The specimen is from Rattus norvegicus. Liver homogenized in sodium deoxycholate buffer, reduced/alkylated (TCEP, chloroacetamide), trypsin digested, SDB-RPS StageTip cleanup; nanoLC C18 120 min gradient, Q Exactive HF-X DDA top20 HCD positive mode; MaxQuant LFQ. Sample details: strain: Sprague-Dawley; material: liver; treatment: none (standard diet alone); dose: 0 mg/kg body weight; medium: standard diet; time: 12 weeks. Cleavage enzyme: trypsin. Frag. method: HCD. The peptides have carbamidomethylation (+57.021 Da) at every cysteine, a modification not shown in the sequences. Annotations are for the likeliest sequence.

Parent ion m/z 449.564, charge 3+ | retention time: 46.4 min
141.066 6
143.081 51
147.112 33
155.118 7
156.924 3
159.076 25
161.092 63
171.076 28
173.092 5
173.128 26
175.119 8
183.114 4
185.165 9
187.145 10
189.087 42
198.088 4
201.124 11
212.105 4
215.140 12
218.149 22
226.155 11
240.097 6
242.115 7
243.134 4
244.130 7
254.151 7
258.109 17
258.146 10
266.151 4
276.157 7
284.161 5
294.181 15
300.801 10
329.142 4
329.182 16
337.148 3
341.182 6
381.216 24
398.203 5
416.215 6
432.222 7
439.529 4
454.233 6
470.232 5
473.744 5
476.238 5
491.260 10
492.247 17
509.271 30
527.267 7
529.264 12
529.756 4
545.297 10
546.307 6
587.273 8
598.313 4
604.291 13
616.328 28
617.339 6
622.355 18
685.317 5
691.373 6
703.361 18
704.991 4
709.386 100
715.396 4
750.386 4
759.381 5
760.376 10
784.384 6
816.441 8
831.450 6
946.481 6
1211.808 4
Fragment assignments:
y1 +K: 147.11
y2 +A: 218.15
y4 +EE: 476.24
y5 +Q: 604.29
y6 +V: 703.36
y7 +K: 831.45
y8 +D: 946.48
y8^2+: 473.74
b2 +GT: 159.08
y2-NH3: 201.12
y3-H2O: 329.18
y9-H2O^2+: 529.26
y9-NH3^2+: 529.76
b2-H2O: 141.07
b3-H2O: 254.15
Assignment: GTIEDKVQEEAK [99%]
Modifications: none; Elemental formula: C56H95N15O23; Share of listed intensity explained: 20%; Protein match: Cytochrome P450 2C13, male-specific (Cyp2c13, P20814); Organism: Rattus norvegicus; Neutral mass: 1345.670 Da; Residues the ladder does not order: G1-T2, I3-E4